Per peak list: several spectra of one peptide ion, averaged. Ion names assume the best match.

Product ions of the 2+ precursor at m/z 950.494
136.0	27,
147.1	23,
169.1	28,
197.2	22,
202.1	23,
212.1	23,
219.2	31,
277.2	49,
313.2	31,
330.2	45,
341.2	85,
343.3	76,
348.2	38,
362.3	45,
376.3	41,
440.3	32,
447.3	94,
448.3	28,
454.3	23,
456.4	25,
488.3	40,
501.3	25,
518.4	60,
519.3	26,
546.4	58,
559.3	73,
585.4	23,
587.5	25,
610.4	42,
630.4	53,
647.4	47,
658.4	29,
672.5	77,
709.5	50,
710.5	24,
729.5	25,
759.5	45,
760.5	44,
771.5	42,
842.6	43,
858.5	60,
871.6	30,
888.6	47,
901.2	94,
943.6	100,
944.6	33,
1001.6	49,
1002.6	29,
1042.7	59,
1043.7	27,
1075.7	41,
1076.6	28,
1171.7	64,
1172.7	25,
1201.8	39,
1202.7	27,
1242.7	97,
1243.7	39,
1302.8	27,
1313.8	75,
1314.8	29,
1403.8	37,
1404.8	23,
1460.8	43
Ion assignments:
y1 +K: 147.1
y3 +PV: 343.3
y5 +NQ: 585.4
y6 +S: 672.5
y7 +V: 771.5
y8 +A: 842.6
y9 +T: 943.6
y10 +V: 1042.7
y11 +E: 1171.7
y12 +A: 1242.7
y13 +A: 1313.8
y14 +F: 1460.8
y18++: 901.2
b2 +VP: 197.2
b5 +GGE: 440.3
b6 +F: 587.5
b7 +A: 658.4
b8 +A: 729.5
b9 +E: 858.5
y4-NH3: 454.3
a2: 169.1
a6: 559.3
a7: 630.4
y9 13C: 944.6
y10 13C: 1043.7
y11 13C: 1172.7
y12 13C: 1243.7
y13 13C: 1314.8
First choice: VPGGEFAAEVTAVSNQPVK
Posterior probability: 0.99
Mods: none
Molecular formula: C84H134N22O28
Residues whose order the peaks leave open: G3-E5, N15-Q16, P17-V18

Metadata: Source organism: Zea mays. MS2 fragmentation method: HCD. Fragment tolerance: 0.5 m/z.